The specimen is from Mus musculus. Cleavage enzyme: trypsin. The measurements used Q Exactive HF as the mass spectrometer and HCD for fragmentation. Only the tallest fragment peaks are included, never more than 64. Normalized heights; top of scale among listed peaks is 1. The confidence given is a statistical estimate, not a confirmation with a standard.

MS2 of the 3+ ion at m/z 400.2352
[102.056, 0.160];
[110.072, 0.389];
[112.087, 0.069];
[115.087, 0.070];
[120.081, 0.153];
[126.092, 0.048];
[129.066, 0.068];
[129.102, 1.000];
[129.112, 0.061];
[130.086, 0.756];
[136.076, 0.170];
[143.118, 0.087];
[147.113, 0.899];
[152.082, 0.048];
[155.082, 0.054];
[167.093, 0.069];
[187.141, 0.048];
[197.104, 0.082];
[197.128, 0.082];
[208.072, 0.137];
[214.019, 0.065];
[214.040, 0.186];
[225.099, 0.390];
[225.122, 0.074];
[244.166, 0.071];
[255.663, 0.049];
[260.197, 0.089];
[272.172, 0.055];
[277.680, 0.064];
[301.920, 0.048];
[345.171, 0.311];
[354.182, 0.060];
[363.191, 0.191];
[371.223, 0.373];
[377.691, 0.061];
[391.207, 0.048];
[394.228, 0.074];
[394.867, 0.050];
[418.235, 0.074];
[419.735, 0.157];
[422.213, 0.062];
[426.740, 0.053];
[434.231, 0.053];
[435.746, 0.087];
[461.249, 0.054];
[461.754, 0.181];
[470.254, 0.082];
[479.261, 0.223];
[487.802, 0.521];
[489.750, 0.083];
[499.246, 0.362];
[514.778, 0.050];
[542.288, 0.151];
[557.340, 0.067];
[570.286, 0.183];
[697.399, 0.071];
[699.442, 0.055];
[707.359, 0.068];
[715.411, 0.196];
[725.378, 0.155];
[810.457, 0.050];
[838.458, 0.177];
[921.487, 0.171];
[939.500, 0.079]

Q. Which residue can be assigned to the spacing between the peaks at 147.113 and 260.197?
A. A difference of 113.084 is observed; it matches leucine or isoleucine (L/I), residue mass 113.084.

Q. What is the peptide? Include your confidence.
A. SHARVSSLTLK
P(correct): 98%
Alternatives: nothing close

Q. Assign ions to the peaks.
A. 129.102 [y1-H2O], 147.113 [y1], 130.086 [y1-NH3], 487.802 [y9²⁺], 225.099 [b2], 110.072 [Imm-H], 371.223 [y10³⁺], 363.191 [b7²⁺], 838.458 [b8], 921.487 [b9-H2O], 419.735 [b8²⁺], 725.378 [b7], 260.197 [y2], 197.104 [a2], 470.254 [b9²⁺], 939.500 [b9], 394.228 [prec-H2O³⁺], 112.087 [Imm-R-NH3], 707.359 [b7-H2O], 129.112 [Imm-R], 354.182 [b7-H2O²⁺], 461.249 [b9-H2O²⁺], 434.231 [b4-H2O], 810.457 [a8]